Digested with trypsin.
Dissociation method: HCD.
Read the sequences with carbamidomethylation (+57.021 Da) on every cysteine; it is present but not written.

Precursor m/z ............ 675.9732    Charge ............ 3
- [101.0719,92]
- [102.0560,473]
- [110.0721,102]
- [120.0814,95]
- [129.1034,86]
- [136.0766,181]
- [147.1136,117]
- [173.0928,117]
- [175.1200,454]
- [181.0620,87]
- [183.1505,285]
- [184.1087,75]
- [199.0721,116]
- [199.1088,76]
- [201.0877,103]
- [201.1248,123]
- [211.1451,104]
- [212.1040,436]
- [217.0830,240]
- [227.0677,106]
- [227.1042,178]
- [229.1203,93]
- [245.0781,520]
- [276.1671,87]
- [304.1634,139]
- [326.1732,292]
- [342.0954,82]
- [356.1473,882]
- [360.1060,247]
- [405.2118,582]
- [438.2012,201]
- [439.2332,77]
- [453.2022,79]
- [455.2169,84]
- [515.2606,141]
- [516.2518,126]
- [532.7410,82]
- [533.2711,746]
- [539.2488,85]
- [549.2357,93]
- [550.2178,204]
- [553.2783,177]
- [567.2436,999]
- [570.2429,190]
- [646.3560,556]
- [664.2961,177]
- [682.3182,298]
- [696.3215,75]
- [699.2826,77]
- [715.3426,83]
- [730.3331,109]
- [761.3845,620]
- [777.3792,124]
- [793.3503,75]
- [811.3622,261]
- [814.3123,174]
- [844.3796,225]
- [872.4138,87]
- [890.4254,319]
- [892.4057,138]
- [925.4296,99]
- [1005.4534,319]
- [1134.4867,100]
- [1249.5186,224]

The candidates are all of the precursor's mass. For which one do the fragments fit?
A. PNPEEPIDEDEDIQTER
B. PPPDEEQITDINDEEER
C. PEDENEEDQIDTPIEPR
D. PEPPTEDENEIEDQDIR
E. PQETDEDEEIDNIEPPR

Option: A; peptide: PNPEEPIDEDEDIQTER.

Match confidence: near certain, 99%
Annotation:
immonium Q 101.0719
immonium E 102.0560
y1 175.1200
internal PI-CO 183.1505
a2 184.1087
internal PE-CO 199.1088
internal ID-CO 201.1248
internal PI 211.1451
b2 212.1040
internal DE-CO 217.0830
internal DE-H2O 227.0677
internal PE 227.1042
internal ID 229.1203
internal DE 245.0781
y2 304.1634
internal PID 326.1732
internal DED-H2O 342.0954
internal PEE 356.1473
internal DED 360.1060
y3 405.2118
b4 438.2012
internal PEEP 453.2022
internal EPID 455.2169
y4-H2O 515.2606
y4 533.2711
a5 539.2488
b5-H2O 549.2357
b5-NH3 550.2178
b5 567.2436
internal PIDED 570.2429
y5 646.3560
b6 664.2961
internal PIDEDE 699.2826
y12++ 730.3331
y6 761.3845
b7 777.3792
y7-H2O 872.4138
y7 890.4254
b8 892.4057
y8 1005.4534
y9 1134.4867
y10 1249.5186